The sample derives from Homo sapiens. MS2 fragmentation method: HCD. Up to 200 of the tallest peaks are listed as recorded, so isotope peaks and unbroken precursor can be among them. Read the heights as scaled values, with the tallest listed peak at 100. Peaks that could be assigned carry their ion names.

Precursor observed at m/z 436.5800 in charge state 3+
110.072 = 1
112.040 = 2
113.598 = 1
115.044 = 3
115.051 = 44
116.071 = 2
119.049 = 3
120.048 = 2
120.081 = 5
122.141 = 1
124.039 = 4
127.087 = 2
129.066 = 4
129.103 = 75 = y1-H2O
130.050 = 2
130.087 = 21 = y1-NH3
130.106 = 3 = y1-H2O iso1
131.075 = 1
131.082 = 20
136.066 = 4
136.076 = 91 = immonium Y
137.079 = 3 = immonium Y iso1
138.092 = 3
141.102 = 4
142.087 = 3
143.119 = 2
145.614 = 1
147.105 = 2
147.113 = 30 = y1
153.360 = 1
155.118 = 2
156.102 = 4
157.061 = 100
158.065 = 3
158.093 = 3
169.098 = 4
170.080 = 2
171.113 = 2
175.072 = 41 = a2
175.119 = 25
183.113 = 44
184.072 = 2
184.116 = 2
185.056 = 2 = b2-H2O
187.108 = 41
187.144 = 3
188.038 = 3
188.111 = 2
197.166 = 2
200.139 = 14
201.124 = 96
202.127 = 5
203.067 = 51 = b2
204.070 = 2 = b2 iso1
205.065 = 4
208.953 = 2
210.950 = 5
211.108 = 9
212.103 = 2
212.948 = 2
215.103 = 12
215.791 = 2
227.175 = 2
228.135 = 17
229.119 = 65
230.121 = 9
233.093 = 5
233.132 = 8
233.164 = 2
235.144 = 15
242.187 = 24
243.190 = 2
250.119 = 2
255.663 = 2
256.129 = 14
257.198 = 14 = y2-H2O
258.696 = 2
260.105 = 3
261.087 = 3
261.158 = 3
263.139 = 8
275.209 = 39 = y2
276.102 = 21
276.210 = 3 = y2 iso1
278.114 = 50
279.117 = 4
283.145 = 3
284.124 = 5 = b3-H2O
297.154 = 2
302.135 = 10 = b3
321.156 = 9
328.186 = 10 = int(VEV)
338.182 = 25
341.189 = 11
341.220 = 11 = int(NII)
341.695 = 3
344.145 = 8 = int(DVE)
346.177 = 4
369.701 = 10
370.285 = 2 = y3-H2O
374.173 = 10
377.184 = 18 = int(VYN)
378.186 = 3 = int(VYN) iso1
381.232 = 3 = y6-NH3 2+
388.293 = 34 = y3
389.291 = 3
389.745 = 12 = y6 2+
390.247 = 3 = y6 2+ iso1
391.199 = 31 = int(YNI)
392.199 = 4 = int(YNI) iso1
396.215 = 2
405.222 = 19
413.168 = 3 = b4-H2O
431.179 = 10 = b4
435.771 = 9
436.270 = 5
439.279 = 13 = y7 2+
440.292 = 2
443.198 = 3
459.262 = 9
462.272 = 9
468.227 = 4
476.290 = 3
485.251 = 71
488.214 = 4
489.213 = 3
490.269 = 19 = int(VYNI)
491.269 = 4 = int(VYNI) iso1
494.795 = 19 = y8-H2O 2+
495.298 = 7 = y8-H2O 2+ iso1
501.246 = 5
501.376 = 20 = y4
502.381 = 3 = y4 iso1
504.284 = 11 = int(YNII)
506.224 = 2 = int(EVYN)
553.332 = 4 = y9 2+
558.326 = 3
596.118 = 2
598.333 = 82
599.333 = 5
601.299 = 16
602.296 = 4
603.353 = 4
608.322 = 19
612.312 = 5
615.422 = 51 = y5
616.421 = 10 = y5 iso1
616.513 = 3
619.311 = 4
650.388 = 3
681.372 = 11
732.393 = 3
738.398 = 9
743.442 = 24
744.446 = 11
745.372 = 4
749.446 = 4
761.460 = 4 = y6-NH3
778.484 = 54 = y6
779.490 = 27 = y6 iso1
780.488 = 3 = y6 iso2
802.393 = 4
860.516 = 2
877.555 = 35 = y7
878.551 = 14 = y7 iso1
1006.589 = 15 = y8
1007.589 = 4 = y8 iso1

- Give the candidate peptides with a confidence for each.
  SDVEVYNIIKK (confidence 99%)
Probable second peptide in the scan: AGM(ox)IFYR [z=2] - b2 129.07, y1 175.12, b3 276.10, y2 338.18, y3 485.25, y4 598.33, y5 745.37, y6 802.39